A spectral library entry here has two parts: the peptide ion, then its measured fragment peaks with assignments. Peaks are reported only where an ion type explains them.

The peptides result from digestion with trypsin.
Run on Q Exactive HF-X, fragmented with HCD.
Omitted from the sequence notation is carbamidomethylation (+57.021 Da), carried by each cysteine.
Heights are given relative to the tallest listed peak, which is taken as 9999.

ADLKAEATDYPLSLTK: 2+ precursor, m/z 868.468
129.1042 9999 y(1)-H2O
147.1150 865 y(1)
248.1641 1700 y(2)
300.1596 825 b(3)
448.2836 1182 y(4)
481.2845 987 b(5)-H2O
499.2965 1930 b(5)
628.3363 1402 b(6)
658.4234 2342 y(6)
718.8937 1686 y(13)²⁺
775.4366 2088 y(14)²⁺
821.4880 1975 y(7)
859.4653 873 parent-H2O²⁺
936.5182 875 y(8)
1108.5992 1946 y(10)
1237.6493 2406 y(11)
1308.6857 3906 y(12)
Probability: 99%

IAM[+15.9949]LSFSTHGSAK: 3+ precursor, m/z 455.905
104.0545 3029 imm M
120.0828 7918 imm F
129.1042 9999 y(1)-H2O
130.0876 3473 y(1)-NH3
147.1149 7381 y(1)
157.1357 8505 a(2)
185.1305 5242 b(2)
201.1253 2971 y(2)-NH3
362.2067 2712 y(4)
461.2290 2741 y(9)²⁺
687.3484 3422 y(7)
834.4185 3691 y(8)
921.4540 7193 y(9)
1034.5315 3025 y(10)
Probability: 99%

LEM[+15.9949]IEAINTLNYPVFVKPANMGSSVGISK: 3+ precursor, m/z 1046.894
129.1044 1629 y(1)-H2O
147.1146 1065 y(1)
215.1425 1098 a(2)
234.1490 1263 y(2)
314.1743 1141 internal IEA
372.1634 1700 b(3)-H2O
390.1746 9999 b(3)
404.2578 1867 y(4)
461.2101 1586 internal M[+15.9949]IEA
503.2595 1569 b(4)
574.3010 1096 y(12)²⁺
632.2999 2184 b(5)
638.3524 1155 y(13)²⁺
639.3427 1434 b(6)-CH4SO
703.3428 4077 b(6)
816.4283 1547 b(7)
859.4807 2395 y(17)²⁺
941.0165 1217 y(18)²⁺
998.0367 1925 y(19)²⁺
1054.5753 1736 y(20)²⁺
1105.1025 1759 y(21)²⁺
1147.5928 6406 y(12)
1153.6174 1840 y(22)-NH3²⁺
1162.1327 6421 y(22)²⁺
1218.6753 2898 y(23)²⁺
1254.1904 2909 y(24)²⁺
1275.6951 1777 y(13)
1310.1975 1106 y(25)-NH3²⁺
1318.7252 3363 y(25)²⁺
1375.2708 1391 y(26)²⁺
1717.9594 2180 y(17)
Probability: 98%

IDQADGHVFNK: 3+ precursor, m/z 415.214
101.0728 1770 imm Q
110.0732 3008 imm H
120.0828 2069 imm F
129.1042 9999 y(1)-H2O
130.0883 3979 y(1)-NH3
147.1149 5688 y(1)
201.1263 4293 a(2)
229.1215 2606 b(2)
244.0959 6413 internal ADG
244.1326 1017 y(2)-NH3
261.1598 2645 y(2)
315.1342 715 internal DQA
351.1958 1318 y(6)²⁺
408.2305 3182 y(3)
408.7085 1370 y(7)²⁺
444.2271 1927 y(8)²⁺
499.2532 2570 y(9)-H2O²⁺
499.7463 4414 y(9)-NH3²⁺
507.2998 2139 y(4)
565.7748 2277 y(10)²⁺
644.3595 791 y(5)
701.3774 1743 y(6)
816.4109 2367 y(7)
887.4492 4372 y(8)
Probability: 99%